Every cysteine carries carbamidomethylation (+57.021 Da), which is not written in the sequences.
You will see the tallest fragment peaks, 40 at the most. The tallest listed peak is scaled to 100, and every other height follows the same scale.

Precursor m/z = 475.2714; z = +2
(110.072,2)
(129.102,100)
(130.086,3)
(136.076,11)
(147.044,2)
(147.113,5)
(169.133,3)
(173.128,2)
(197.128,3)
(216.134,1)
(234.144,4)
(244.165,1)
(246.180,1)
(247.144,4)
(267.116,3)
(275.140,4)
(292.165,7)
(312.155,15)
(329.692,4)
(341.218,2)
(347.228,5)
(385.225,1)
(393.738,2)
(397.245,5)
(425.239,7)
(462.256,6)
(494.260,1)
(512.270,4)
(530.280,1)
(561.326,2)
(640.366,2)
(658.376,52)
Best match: YKPVDLSK
Estimated confidence: high, 99%
Competing matches: none
Elemental formula: C44H72N10O13 | Monoisotopic mass: 948.5280 Da | Matched intensity: 91% | Cleavages seen: 7 of 7 | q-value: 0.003 | Protein: Microtubule-associated protein tau (MAPT, P10636) | Cleavage: one end was not made by the enzyme | Stretches of unproven order: none
Ion assignments:
(110.072,2) = none
(129.102,100) = y1-H2O
(130.086,3) = y1-NH3
(136.076,11) = imm(Y)
(147.044,2) = none
(147.113,5) = y1
(169.133,3) = internal PV-CO
(173.128,2) = none
(197.128,3) = internal PV
(216.134,1) = y2-H2O
(234.144,4) = y2
(244.165,1) = none
(246.180,1) = none
(247.144,4) = none
(267.116,3) = none
(275.140,4) = b2-NH3
(292.165,7) = b2
(312.155,15) = internal PVD
(329.692,4) = y6++
(341.218,2) = none
(347.228,5) = y3
(385.225,1) = y7-NH3++
(393.738,2) = y7++
(397.245,5) = none
(425.239,7) = internal PVDL
(462.256,6) = y4
(494.260,1) = none
(512.270,4) = internal PVDLS
(530.280,1) = none
(561.326,2) = y5
(640.366,2) = y6-H2O
(658.376,52) = y6

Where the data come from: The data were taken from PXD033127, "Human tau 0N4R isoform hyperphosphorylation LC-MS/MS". Organism of origin: Homo sapiens. Sample details: material: recombinant tau 0N4R protein; genotype: wild type tau; treatment: PKA then SAPK4 phosphorylation. Digestion protease: trypsin. Spectrometer: Q Exactive.